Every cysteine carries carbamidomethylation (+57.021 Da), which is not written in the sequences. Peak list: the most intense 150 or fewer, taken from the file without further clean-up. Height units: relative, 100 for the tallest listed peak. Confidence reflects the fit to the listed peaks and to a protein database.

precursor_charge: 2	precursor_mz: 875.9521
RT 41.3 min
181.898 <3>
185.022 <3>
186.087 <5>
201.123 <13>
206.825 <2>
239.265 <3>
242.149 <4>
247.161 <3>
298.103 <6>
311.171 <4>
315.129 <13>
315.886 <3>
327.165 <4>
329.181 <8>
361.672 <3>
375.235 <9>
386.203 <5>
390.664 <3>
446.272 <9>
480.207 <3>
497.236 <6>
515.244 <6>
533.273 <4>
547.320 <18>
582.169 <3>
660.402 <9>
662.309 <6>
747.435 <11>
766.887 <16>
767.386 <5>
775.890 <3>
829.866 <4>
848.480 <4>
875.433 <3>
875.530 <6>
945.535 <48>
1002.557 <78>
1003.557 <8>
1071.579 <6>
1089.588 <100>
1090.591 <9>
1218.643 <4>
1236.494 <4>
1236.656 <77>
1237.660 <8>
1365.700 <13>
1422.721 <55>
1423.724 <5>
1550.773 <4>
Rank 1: SLQGEFSGPTSITASLR
Certainty: 99%
Next best: none
Share of listed intensity explained: 91%
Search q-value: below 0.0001
Protein: Uncharacterized protein (CTHT_0014760, G0S1T6)
Protein's organism: Chaetomium thermophilum
Residues the ladder does not order: S1-L2, S15-R17
Fragment matches:
- y3, 375.235
- y4, 446.272
- y5, 547.320
- y6, 660.402
- y7, 747.435
- y8, 848.480
- y9, 945.535
- y10, 1002.557
- y11, 1089.588
- y12, 1236.656
- y13, 1365.700
- y14, 1422.721
- y15, 1550.773
- y15 2+, 775.890
- b2, 201.123
- b3, 329.181
- b4, 386.203
- b5, 515.244
- b6, 662.309
- y11-H2O, 1071.579
- y12-H2O, 1218.643
- y15-H2O 2+, 766.887
- b3-H2O, 311.171
- b5-H2O, 497.236
- QG internal, 186.087
- LQ internal, 242.149
- QGE internal, 315.129
- y15-H2O 2+ iso1, 767.386
- y10 iso1, 1003.557
- y11 iso1, 1090.591
- y12 iso1, 1237.660
- y14 iso1, 1423.724

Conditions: Biological source: Thermochaetoides thermophila. Sample details: material: purified mitochondrial complex I. Digested with trypsin. Precursors were fragmented using HCD; instrument: Orbitrap Fusion Lumos.